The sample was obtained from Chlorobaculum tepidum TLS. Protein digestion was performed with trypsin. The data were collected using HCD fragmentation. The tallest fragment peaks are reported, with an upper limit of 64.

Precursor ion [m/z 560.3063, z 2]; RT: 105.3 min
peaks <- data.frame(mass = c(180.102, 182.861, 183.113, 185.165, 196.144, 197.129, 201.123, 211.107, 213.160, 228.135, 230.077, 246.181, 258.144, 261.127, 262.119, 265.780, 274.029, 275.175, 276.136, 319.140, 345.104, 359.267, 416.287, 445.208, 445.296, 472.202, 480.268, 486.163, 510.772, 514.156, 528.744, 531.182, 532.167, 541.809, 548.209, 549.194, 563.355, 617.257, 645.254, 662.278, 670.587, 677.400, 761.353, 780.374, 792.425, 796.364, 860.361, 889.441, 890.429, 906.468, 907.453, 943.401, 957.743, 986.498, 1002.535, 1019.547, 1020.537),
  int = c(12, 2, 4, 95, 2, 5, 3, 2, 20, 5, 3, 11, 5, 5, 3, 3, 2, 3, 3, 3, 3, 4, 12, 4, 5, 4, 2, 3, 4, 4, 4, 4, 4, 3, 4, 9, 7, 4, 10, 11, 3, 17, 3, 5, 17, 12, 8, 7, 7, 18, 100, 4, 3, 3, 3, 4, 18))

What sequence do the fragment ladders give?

A precursor at m/z 560.3063 with charge 2+ means a neutral mass of 1118.598 Da.

The y ladder begins at 19.018 (water plus a proton) and is read from the C-terminus:
y2 246.181: +227.163 = a gap, perhaps K + V
y3 359.267: +113.086 = L/I
y4 416.287: +57.020 = G
y5 563.355: +147.068 = F
y6 677.400: +114.045 = N
y7 792.425: +115.025 = D
y8 907.453: +115.028 = perhaps D
y9 1020.537: +113.084 = L/I
What is left from the last y ion to MH+: 99.07 = V

Here is the b series, read from the N-terminus and starting from a proton (1.007):
b2 213.160: +212.153 = a gap, perhaps L/I + V
b 761.353: +548.193 = a gap, not read here
MH+ minus water minus the last b ion: 340.24 = a gap, not read here

So far the sequence reads VL(115.028 Da)DNFGL(227.163 Da), with masses in place of the unread parts. L stands for leucine or isoleucine, which have the same mass.

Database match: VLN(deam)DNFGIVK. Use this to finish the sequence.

- N(deam): calculated 115.027, observed 115.028
- VK: calculated 227.163, observed 227.163
Calculated mass 1118.597 Da; observed 1118.598 Da.

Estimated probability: 0.99
Fragment ions: a2 (185.165); b2 (213.160); DN internal (230.077); y2 (246.181); NF internal (262.119); NFG internal (319.140); N(deam)DN internal (345.104); y3 (359.267); y4 (416.287); y9²⁺ (510.772); y5 (563.355); y6 (677.400); b7 (761.353); y7 (792.425); y8-H2O (889.441); y8-NH3 (890.429); y8 (907.453); y9-H2O (1002.535); y9 (1020.537)